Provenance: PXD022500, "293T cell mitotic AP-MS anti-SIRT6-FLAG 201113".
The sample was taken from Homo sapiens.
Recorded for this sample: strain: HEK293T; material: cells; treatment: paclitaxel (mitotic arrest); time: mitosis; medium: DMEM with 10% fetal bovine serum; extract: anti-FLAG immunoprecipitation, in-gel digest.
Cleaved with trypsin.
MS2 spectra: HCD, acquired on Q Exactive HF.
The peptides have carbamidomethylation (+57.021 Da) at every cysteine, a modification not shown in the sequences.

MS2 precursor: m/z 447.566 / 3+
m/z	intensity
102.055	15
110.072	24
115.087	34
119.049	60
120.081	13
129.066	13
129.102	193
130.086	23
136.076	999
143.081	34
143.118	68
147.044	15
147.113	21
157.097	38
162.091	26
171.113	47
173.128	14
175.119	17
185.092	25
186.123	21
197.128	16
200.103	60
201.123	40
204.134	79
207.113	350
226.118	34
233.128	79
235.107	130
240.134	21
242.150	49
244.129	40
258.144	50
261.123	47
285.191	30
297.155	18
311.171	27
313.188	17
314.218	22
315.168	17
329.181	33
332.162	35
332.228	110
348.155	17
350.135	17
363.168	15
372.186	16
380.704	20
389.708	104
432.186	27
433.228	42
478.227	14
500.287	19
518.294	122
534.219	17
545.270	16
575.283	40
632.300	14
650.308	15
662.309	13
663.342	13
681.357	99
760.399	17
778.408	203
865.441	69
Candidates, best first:
  YAAGLSPYADKGK (prob. 0.99)
Elemental formula: C61H93N15O19
Intensity explained: 91%
Bonds covered: 9 of 12
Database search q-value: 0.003
Source protein: NAD-dependent protein deacylase sirtuin-6 (SIRT6, Q8N6T7)
Position in protein: 5-17
Observed mass: 1339.676 Da
Termini: one end was not made by the enzyme
Peak identities: 136.076 (Imm-Y) | 207.113 (a2) | 778.408 (y7) | 129.102 (y1-H2O) | 235.107 (b2) | 518.294 (y5) | 332.228 (y3) | 389.708 (y7²⁺) | 681.357 (y6) | 204.134 (y2) | 233.128 (internal PY-CO) | 865.441 (y8) | 143.118 (internal GL-CO) | 200.103 (internal AAG) | 258.144 (internal GLS) | 242.150 (internal AGL) | 261.123 (internal PY) | 171.113 (internal GL) | 433.228 (y8²⁺) | 201.123 (internal LS) | 244.129 (internal DK) | 575.283 (internal PYADK) | 157.097 (internal SP-CO) | 332.162 (internal PYA) | 115.087 (internal AA-CO) | 143.081 (internal AA) | 329.181 (internal AGLS) | 185.092 (internal SP) | 130.086 (y1-NH3) | 314.218 (y3-H2O) | 147.113 (y1) | 240.134 (internal GLS-H2O) | 186.123 (y2-H2O) | 380.704 (y7-H2O²⁺) | 500.287 (y5-H2O) | 348.155 (internal SPY) | 760.399 (y7-H2O) | 313.188 (internal AAGL) | 350.135 (internal YAD) | 315.168 (internal ADK) | 545.270 (b6-H2O) | 372.186 (internal ADKG) | 363.168 (b4) | 478.227 (internal YADK) | 632.300 (internal PYADKG) | 173.128 (internal LS-CO) | 663.342 (y6-H2O) | 129.066 (internal AG)